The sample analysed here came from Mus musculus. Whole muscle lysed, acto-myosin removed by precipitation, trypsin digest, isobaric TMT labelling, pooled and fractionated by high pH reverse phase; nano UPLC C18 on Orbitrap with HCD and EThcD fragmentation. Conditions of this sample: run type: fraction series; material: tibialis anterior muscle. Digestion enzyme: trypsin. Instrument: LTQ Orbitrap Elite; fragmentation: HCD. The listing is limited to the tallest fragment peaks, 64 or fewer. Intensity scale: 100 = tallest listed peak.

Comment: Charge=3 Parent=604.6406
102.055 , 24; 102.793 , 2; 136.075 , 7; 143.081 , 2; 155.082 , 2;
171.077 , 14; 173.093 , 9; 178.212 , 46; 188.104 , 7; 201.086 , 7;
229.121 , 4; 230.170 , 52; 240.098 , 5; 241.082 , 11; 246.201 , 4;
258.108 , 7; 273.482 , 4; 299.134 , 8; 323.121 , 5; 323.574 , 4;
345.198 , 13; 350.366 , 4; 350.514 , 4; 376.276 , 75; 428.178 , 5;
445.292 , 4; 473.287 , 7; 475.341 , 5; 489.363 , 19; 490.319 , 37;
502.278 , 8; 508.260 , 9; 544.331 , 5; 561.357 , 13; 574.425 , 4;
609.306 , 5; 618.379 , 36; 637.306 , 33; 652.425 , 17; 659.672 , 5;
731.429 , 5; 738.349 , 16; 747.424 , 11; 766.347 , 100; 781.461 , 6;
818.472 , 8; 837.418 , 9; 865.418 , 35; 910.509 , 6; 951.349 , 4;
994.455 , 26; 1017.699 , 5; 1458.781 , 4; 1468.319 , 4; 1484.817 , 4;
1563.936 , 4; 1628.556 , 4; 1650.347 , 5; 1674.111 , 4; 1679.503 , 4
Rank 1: [TMT6plex]-DYEEVEAEGANK[TMT6plex]
Posterior probability: 99%
Mods: a TMT 6/10/11-plex tag on the N-terminus and a TMT 6/10/11-plex tag on K12
Chemical formula: C72[13C]8H124N16[15N]2O29
Calculated monoisotopic mass: 1810.8991 Da
Precursor mass error: +0.5 ppm
Bond coverage: 11 of 11
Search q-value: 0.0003
From protein: Phosphoglucomutase-1 (Pgm1, Q9D0F9)
Location: 429-440
Organism: Mus musculus
Neutral mass: 1810.900 Da
Residues the ladder does not order: none
Annotation: 376.276 [y1 +K[TMT6plex]] | 490.319 [y2 +N] | 561.357 [y3 +A] | 618.379 [y4 +G] | 747.424 [y5 +E] | 345.198 [b1 +[TMT6plex]-D] | 508.260 [b2 +Y] | 637.306 [b3 +E] | 766.347 [b4 +E] | 865.418 [b5 +V] | 994.455 [b6 +E] | 473.287 [y2-NH3] | 544.331 [y3-NH3] | 609.306 [a3] | 738.349 [a4] | 837.418 [a5] | 173.093 [int. EA-CO] | 201.086 [int. EA] | 229.121 [int. EV] | 240.098 [int. AEG-H2O] | 258.108 [int. AEG] | 102.055 [E immonium] | 136.075 [Y immonium] | 230.170 [intact tag]